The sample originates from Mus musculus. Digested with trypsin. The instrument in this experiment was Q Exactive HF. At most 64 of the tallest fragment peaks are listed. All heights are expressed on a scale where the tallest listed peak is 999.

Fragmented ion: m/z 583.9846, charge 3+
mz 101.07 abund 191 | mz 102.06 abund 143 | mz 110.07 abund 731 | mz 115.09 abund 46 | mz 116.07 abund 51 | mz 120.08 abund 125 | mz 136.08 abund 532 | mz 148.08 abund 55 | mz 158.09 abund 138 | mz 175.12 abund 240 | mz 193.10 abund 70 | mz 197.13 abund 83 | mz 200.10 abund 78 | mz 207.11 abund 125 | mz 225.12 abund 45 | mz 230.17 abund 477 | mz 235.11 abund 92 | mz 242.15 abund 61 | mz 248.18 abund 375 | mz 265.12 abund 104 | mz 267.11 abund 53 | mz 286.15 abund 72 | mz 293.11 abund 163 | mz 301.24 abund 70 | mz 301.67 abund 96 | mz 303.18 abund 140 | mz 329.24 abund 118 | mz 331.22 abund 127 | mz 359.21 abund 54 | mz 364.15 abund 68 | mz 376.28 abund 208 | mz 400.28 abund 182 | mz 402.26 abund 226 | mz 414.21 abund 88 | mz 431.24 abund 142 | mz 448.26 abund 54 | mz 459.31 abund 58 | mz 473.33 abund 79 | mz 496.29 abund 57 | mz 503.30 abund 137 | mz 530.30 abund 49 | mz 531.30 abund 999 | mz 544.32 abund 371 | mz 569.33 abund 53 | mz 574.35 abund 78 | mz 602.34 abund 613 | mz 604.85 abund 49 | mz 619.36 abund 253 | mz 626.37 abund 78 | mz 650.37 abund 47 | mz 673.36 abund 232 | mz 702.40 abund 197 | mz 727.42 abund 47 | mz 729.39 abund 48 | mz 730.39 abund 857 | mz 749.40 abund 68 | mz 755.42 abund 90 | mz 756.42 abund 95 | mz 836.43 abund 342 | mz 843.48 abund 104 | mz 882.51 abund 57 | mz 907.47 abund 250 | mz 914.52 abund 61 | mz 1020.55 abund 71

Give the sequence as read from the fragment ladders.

A neutral mass of 1748.932 Da follows from the precursor at m/z 583.9846 with charge 3+.

y ions: C-terminus first, starting mass water plus a proton (19.018):
y1 175.12: +156.10 = R
y(n) 303.18: +128.06 = a gap, perhaps Q, or A + G
y(n) 431.24: +128.06 = Q
y(n) 544.32: +113.08 = L/I
y(n) 673.36: +129.04 = E
y(n) 836.43: +163.07 = Y
y(n) 907.47: +71.04 = A
y(n) 1020.55: +113.08 = L/I
Last y -> MH+ (whole peptide): 729.39 = a gap, not read here

From the N-terminus, the b series, with one proton (1.007) as its origin:
b1 331.22: +330.21 = T with the terminal +229.16
b2 402.26: +71.04 = A
b3 531.30: +129.04 = E
b4 602.34: +71.04 = A
b5 730.39: +128.05 = Q
b6 843.48: +113.09 = L/I
b7 914.52: +71.04 = A

The steps fix [TMT6plex]-TAEAQLAYELQ{128.06}R, where a mass stands for residues that they leave open. Leu and Ile weigh the same, so both are written L.

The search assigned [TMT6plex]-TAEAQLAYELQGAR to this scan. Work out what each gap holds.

128.06 = GA (calculated 128.059)
Its calculated mass is 1748.926 Da, and the precursor gives 1748.932.

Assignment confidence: 99%
Peak annotations: 531.30 [b3], 730.39 [b5], 602.34 [b4], 136.08 [Imm-Y], 230.17 [tag ion], 544.32 [y5], 836.43 [y7], 907.47 [y8], 175.12 [y1], 673.36 [y6], 402.26 [b2], 702.40 [a5], 101.07 [Imm-Q], 293.11 [int. YE], 102.06 [Imm-E], 431.24 [y4], 303.18 [y3], 158.09 [y1-17], 503.30 [a3], 331.22 [b1], 207.11 [int. AY-28], 843.48 [b6], 265.12 [int. YE-28], 235.11 [int. AY], 414.21 [y4-17], 200.10 [int. AQ], 286.15 [y3-17], 1020.55 [y9], 364.15 [int. AYE], 914.52 [b7], 242.15 [int. QL]